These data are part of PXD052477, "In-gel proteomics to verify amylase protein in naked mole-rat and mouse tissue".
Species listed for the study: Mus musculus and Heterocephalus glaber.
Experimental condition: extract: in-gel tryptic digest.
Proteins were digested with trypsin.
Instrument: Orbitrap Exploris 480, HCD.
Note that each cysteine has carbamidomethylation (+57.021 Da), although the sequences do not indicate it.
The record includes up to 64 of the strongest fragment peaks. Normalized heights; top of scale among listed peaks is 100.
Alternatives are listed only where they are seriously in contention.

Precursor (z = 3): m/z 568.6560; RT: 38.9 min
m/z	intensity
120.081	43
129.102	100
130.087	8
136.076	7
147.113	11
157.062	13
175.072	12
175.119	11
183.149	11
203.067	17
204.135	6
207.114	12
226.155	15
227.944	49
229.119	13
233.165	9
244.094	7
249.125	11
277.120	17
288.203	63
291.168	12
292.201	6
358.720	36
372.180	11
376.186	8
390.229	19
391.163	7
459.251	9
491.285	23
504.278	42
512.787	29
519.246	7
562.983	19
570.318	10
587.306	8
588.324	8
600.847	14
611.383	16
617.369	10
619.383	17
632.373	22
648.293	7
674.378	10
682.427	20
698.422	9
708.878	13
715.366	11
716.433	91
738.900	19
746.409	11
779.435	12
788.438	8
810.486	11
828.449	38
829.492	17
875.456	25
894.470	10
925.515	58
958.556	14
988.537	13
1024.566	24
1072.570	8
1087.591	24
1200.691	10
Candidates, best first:
#1 KVEFIEELPKTVSGK | secure
Chemical formula: C78H130N18O24 | Precursor mass error: -2.6 ppm | Matched intensity: 54% | Cleavages seen: 13 of 14 | Neutral mass: 1702.946 Da | Stretches of unproven order: T11-V12
Ions assigned: 129.10 y_1-H2O, 716.43 y_7, 120.08 F immonium, 504.28 b_4, 358.72 y_7(2+), 875.46 b_7, 1087.59 y_10, 491.29 y_5, 738.90 y_13(2+), 562.98 p-NH3(3+), 277.12 internal EF, 619.38 y_6, 226.16 internal PK, 958.56 y_9, 600.85 y_11(2+), 229.12 internal VE, 988.54 b_8, 291.17 y_3, 779.44 b_14(2+), 746.41 b_6, 249.13 internal EF-CO, 147.11 y_1, 372.18 internal IEE, 674.38 y_12(2+), 617.37 b_5, 1200.69 y_11, 698.42 y_7-H2O, 130.09 y_1-NH3, 376.19 internal VEF, 788.44 y_14(2+), 519.25 internal EFIE, 204.14 y_2